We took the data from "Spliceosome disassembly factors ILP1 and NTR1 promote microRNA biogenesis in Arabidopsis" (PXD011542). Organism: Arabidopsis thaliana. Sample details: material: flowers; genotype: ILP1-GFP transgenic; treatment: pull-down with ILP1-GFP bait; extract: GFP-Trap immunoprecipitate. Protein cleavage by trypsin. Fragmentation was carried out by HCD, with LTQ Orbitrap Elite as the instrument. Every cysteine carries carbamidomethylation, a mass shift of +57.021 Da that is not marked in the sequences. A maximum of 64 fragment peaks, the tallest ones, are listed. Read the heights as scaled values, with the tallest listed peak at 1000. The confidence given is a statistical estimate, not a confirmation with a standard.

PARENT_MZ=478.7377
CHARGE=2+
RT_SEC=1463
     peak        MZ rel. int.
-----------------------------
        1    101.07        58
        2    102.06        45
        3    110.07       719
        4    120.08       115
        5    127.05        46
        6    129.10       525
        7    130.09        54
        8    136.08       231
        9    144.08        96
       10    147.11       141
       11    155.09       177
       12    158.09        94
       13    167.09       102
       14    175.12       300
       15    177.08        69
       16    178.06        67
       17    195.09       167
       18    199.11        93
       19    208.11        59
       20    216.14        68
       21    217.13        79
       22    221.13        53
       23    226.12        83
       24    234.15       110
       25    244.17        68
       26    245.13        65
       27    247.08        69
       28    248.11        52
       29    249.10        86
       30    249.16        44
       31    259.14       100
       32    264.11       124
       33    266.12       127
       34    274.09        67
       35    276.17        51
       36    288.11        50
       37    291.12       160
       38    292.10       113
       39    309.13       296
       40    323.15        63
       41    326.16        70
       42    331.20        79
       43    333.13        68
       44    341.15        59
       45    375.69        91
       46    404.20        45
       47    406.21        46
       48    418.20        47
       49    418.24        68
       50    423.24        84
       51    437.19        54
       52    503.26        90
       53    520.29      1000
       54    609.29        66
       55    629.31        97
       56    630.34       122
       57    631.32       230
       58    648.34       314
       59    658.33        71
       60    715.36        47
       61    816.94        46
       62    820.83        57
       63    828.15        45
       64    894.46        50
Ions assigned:
y4	520.29
Imm-H	110.07
y5	648.34
y1	175.12
b3	309.13
y5-NH3	631.32
internal GH	195.09
b3-H2O	291.12
internal HQ	266.12
y5-H2O	630.34
Imm-F	120.08
b3-NH3	292.10
internal GH-CO	167.09
y2-NH3	259.14
a2	144.08
y1-NH3	158.09
y4-NH3	503.26
y3	423.24
internal QP	226.12
internal PF-CO	217.13
internal PF	245.13
internal GHQ	323.15
Imm-Q	101.07
b4	437.19
y2	276.17
y3-NH3	406.21
Best hit: NGHQPFTR [very high, 99%]
Molecular formula: C41H61N15O12 | Intensity explained: 59% | Backbone bonds with an ion: 5 of 7 | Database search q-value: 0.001 | Stretches of unproven order: N1-H3